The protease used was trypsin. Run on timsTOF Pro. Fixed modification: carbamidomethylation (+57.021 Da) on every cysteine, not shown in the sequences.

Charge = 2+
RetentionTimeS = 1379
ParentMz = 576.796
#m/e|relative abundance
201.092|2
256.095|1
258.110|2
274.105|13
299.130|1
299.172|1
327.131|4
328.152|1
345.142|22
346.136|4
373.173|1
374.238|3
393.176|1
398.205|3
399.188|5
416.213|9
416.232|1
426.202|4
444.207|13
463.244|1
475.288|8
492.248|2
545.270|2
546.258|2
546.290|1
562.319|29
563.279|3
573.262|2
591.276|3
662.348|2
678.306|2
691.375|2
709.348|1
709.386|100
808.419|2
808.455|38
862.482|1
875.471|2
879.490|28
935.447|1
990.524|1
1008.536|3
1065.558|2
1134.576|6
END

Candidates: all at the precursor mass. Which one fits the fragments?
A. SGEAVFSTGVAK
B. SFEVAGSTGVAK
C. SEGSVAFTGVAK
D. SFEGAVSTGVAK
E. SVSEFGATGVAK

A
b and y ion matches: 14 for A, 7 for B, 7 for C, 7 for D and 5 for E.

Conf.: very strong
Peak annotations: 709.386 y7+; 808.455 y8+; 562.319 y6+; 879.490 y9+; 345.142 b4+; 444.207 b5+; 274.105 b3+; 416.213 a5+; 475.288 y5+; 327.131 b4-H2O+; 426.202 b5-H2O+; 591.276 b6+; 374.238 y4+; 563.279 a6+; 1008.536 y10+; 691.375 y7-H2O+; 678.306 b7+; 1065.558 y11+; 258.110 int GEA; 573.262 b6-H2O+; 256.095 b3-H2O+; 990.524 y10-H2O+; 935.447 b10+; 393.176 int FSTG